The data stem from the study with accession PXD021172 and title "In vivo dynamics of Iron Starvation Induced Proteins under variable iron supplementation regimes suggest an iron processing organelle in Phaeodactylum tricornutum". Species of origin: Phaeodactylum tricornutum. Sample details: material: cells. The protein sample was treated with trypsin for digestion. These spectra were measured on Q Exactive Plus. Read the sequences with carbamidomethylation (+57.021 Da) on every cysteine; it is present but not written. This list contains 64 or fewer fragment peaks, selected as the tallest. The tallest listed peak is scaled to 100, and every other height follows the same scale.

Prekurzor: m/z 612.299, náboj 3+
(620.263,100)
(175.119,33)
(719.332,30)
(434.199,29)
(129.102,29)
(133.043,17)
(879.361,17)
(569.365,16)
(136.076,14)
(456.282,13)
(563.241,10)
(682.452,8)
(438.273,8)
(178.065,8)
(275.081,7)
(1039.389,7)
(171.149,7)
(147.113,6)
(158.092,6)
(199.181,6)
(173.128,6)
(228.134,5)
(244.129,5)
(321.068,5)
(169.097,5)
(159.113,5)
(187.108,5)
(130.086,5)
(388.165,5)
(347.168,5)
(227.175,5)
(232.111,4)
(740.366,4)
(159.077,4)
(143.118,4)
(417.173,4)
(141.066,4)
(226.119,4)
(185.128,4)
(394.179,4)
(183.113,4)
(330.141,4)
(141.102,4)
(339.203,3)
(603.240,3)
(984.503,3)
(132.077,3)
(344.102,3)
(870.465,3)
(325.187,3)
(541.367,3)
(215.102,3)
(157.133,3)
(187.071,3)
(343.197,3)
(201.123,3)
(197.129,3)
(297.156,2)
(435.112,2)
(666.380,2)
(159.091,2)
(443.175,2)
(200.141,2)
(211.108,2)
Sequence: VDKLILNCCVGESGDR
Conf.: 99%
Other contenders: none in contention
Mods: only the fixed ones; Formula: C74H127N23O27S2; Calculated mass: 1833.8713 Da; Explained intensity: 71%; Backbone bonds with an ion: 13 of 15; Organism: Phaeodactylum tricornutum; Order taken from the database: V1-D2, G14-D15
Fragment annotation: 175.119 is y1 | 347.168 is y3 | 434.199 is y4 | 563.241 is y5 | 620.263 is y6 | 719.332 is y7 | 879.361 is y8 | 1039.389 is y9 | 215.102 is b2 | 343.197 is b3 | 456.282 is b4 | 569.365 is b5 | 682.452 is b6 | 158.092 is y1-NH3 | 330.141 is y3-NH3 | 417.173 is y4-NH3 | 603.240 is y6-NH3 | 325.187 is b3-H2O | 438.273 is b4-H2O | 187.108 is a2 | 541.367 is a5 | 159.077 is internal GE-CO | 187.071 is internal GE | 199.181 is internal LI-CO | 200.141 is internal LN-CO | 227.175 is internal LI | 228.134 is internal LN | 244.129 is internal DK | 275.081 is internal NC | 321.068 is internal CC | 388.165 is internal LNC | 435.112 is internal NCC | 133.043 is imm(C(cam))